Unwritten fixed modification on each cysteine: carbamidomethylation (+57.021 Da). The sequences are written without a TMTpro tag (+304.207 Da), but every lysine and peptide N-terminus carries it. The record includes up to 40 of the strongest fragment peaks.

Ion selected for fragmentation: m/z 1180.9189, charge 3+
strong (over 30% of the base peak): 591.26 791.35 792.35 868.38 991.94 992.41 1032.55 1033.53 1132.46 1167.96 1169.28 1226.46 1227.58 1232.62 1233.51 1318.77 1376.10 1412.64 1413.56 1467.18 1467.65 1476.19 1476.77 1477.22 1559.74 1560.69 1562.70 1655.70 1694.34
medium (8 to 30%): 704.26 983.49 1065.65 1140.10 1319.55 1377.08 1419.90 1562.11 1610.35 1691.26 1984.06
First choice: LTGYETQEGEFPMVNNGHTVQISLPSTMR 90%
Formula: C147[13C]7H243N39[15N]2O50S2 | Precursor mass error: -0.0 ppm | Protein match: Carbonic anhydrase (CA6, F7GGG0) | Protein positions: 72-100 | Protein's organism: Macaca mulatta | Observed mass: 3539.735 Da
Peak assignments: 591.26 = y5 | 1559.74 = b11 | 1560.69 = b11 13C | 1032.55 = y9 | 1412.64 = b10 | 791.35 = y7 | 991.94 = y18^2 or b15-18^2 | 1376.10 = b22^2 | 1413.56 = b10 13C | 1232.62 = y11 | 1476.19 = b24^2 | 1562.70 = y28^2 | 1033.53 = y9 13C | 1226.46 = b8 | 792.35 = y7 13C | 868.38 = b5 | 1227.58 = b8 13C | 704.26 = y6

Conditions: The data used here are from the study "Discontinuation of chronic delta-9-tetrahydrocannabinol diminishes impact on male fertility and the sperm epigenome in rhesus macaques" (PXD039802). Sample origin: Macaca mulatta. Experimental condition: run type: fraction series; material: seminal fluid; mixed conditions: pre-THC, moderate THC, heavy THC and post-discontinuation samples plus pooled reference. Proteolysis: trypsin. Instrument used: Orbitrap Fusion. Fragment m/z values are accurate only to about 0.5.